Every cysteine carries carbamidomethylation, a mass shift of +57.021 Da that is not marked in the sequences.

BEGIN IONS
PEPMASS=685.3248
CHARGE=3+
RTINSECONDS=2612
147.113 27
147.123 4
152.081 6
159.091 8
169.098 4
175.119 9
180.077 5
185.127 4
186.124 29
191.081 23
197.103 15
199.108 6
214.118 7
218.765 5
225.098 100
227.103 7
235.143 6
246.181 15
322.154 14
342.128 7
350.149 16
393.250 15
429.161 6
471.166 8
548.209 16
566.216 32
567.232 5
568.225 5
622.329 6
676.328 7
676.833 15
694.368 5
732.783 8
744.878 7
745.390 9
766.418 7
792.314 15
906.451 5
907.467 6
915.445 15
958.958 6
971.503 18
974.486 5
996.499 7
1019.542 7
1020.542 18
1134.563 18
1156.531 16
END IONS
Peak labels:
147.113	y(1) +K
246.181	y(2) +V
393.250	y(3) +F
971.503	y(8)
1134.563	y(9) +Y
744.878	y(12)++ +PEK
915.445	y(15)++ +PED
958.958	y(16)++ +S
225.098	b(2) +HS
322.154	b(3) +P
566.216	b(5) +ED
792.314	b(7) +PE
548.209	b(5)-H2O
197.103	a(2)
185.127	int(AL)
199.108	int(PE-CO)
227.103	int(PE)
342.128	int(PED)
429.161	int(SPED)
568.225	int(PEDPE)
Suggested sequence: HSPEDPEKYSCFALFVK, 99%
Elemental formula: C94H136N22O28S; Mass error: -4.3 ppm; Intensity explained: 58%; Source protein: DNA-dependent protein kinase catalytic subunit (PRKDC, P78527); Location: 693-709; Species: Homo sapiens; Precursor neutral mass: 2052.953 Da; Order taken from the database: E4-D5, P6-E7, S10-L14

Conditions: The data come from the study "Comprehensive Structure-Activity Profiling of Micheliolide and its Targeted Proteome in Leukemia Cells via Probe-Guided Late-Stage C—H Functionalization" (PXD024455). In terms of species, the sample is from Homo sapiens. Sample details: strain: M9-ENL1; material: cell lysate; extract: neutravidin pull-down with biotinylated micheliolide probe. The digesting enzyme was trypsin. Fragmentation was carried out by HCD, with Q Exactive Plus as the instrument.